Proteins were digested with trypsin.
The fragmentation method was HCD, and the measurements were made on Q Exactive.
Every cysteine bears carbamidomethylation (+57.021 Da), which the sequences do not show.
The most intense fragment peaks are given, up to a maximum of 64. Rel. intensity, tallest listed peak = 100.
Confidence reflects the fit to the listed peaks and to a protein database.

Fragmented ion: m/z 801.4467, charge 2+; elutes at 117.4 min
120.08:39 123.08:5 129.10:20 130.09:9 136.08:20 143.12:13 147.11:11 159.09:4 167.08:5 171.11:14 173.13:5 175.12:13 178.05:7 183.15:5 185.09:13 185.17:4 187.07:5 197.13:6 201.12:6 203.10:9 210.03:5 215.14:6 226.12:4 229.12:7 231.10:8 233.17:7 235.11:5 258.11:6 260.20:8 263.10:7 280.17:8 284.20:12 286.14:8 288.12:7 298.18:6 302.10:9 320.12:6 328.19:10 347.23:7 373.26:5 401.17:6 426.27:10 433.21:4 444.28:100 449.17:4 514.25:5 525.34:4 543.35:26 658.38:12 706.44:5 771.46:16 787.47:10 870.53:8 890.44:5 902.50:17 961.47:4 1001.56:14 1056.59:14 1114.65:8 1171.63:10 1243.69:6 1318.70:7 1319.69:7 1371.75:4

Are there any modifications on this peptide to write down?
No modifications to list.

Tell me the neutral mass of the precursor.
1600.879 Da, i.e. (m/z − 1.00728) × 2.

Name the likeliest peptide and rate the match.
LGIFDGEVLDVPSLK
Confidence in the match: 99%

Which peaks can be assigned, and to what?
imm F = 120.08, y1-H2O = 129.10, y1-NH3 = 130.09, a2 = 143.12, y1 = 147.11, int. PS-H2O = 167.08, b2 = 171.11, int. SL-CO = 173.13, int. PS = 185.09, int. GE = 187.07, int. VP = 197.13, int. SL = 201.12, int. EV = 229.12, int. FD-CO = 235.11, y2 = 260.20, int. FD = 263.10, int. PSL-H2O = 280.17, b3 = 284.20, int. GEV = 286.14, int. PSL = 298.18, int. DGE = 302.10, int. FDG = 320.12, int. VLD = 328.19, y3 = 347.23, int. DGEV = 401.17, y4-H2O = 426.27, int. GIFD = 433.21, y4 = 444.28, int. FDGE = 449.17, y5-H2O = 525.34, y5 = 543.35, y6 = 658.38, y7 = 771.46, y8 = 870.53, y10 = 1056.59, y11 = 1171.63, y12 = 1318.70, y12 13C = 1319.69

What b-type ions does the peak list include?
b2 and b3.

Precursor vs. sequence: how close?
m/z calculated: 801.4429. Resulting error: +4.8 ppm.

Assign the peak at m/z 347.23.
The ion y3 accounts for m/z 347.23: the last 3 residues (SLK), charge 1+.